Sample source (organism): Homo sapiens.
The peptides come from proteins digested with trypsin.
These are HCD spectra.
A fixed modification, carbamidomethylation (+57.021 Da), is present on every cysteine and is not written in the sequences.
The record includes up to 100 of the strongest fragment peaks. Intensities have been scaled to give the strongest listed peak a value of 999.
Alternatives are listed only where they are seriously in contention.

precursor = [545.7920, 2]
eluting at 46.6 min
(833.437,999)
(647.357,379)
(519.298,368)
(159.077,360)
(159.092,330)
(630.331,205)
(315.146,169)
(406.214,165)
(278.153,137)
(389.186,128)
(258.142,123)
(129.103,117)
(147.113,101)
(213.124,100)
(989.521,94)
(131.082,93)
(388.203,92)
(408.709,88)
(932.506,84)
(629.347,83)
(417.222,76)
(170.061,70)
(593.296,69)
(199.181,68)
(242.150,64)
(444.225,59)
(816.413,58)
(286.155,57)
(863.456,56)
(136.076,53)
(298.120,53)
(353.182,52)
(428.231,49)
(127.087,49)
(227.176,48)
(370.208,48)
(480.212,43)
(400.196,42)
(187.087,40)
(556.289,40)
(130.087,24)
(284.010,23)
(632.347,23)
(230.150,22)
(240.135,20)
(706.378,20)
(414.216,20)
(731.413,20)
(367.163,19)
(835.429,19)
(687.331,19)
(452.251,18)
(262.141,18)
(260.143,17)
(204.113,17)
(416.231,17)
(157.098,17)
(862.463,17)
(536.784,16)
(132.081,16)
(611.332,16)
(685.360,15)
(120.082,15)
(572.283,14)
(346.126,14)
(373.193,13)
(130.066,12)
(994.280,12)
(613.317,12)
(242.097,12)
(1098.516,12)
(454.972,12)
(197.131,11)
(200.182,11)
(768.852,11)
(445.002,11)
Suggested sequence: TGVWQIQMK
How sure: 99%
Modified residues: none
Precursor error: +4.9 ppm
Observed mass: 1089.569 Da
Order not fixed by the main ion series: none
Peaks accounted for: 129.103 -> y1-H2O, 130.087 -> y1-NH3, 131.082 -> a2, 147.113 -> y1, 157.098 -> int(GV), 159.077 -> b2, 159.092 -> W immonium, 230.150 -> a3, 240.135 -> b3-H2O, 242.150 -> int(QI), 258.142 -> b3, 260.143 -> y2-H2O, 278.153 -> y2, 286.155 -> int(VW), 315.146 -> int(WQ), 370.208 -> int(QIQ), 373.193 -> int(IQM), 388.203 -> y3-H2O, 389.186 -> y3-NH3, 406.214 -> y3, 408.709 -> y6-NH3²⁺, 414.216 -> int(VWQ), 416.231 -> a4, 417.222 -> y6²⁺, 428.231 -> int(WQI), 444.225 -> b4, 519.298 -> y4, 536.784 -> precursor-H2O²⁺, 556.289 -> int(WQIQ), 572.283 -> b5, 630.331 -> y5-NH3, 647.357 -> y5, 685.360 -> b6, 816.413 -> y6-NH3, 833.437 -> y6, 932.506 -> y7, 989.521 -> y8